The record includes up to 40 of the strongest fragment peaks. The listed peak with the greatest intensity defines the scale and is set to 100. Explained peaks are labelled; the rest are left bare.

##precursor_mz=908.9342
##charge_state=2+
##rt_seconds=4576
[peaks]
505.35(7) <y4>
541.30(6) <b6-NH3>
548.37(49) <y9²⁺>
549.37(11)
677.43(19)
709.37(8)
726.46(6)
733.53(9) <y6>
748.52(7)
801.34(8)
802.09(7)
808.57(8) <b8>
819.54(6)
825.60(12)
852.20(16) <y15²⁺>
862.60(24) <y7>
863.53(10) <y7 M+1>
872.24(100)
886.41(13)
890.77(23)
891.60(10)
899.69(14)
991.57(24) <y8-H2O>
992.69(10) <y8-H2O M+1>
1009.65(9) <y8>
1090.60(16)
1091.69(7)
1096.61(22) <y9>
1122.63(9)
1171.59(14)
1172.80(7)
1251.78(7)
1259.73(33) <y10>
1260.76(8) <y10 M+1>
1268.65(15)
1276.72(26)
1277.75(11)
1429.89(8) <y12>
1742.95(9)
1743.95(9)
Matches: {"[+57.0215]-GGSEGIYSFELDTEKK": "50%", "GGSE[+57.0215]GIYSFELDTEKK": "10%"}
Too few site-determining ions to place the modification firmly.
Observed mass: 1815.854 Da

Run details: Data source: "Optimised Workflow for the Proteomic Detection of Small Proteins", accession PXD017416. Source species: Bacillus subtilis subsp. subtilis str. 168. Conditions of this sample: strain: 168 trp+; material: cells; extract: trypsin digest; method: LTQ Orbitrap Elite, CID. The peptides result from digestion with trypsin. Fragmentation: CID. Expect fragment mass errors of up to 0.5 m/z.